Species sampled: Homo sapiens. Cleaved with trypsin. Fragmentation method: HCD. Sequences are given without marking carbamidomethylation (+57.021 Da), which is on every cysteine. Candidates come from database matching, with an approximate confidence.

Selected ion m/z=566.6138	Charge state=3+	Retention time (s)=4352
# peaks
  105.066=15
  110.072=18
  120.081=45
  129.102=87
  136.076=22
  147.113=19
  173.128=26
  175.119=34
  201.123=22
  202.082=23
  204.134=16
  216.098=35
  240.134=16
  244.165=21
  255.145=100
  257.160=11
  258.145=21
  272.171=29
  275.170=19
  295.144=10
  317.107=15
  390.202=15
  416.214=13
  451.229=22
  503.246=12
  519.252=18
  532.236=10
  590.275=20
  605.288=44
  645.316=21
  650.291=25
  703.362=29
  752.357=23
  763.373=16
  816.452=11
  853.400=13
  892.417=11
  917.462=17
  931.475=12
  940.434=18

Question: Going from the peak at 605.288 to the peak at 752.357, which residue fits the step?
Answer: A residue mass of 147.068, that of phenylalanine (F), matches the observed gap of 147.069.

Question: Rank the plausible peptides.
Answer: {"LSSNKDISTFSQDQK": "99%"}

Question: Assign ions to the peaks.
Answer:
* 120.081 = F immonium
* 129.102 = y1-H2O
* 147.113 = y1
* 173.128 = a2
* 201.123 = b2
* 257.160 = y2-H2O
* 258.145 = y2-NH3
* 275.170 = y2
* 390.202 = y3
* 605.288 = y5
* 645.316 = b6
* 752.357 = y6
* 853.400 = y7
* 940.434 = y8

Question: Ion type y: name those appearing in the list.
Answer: y1, y2, y3, y5, y6, y7 and y8.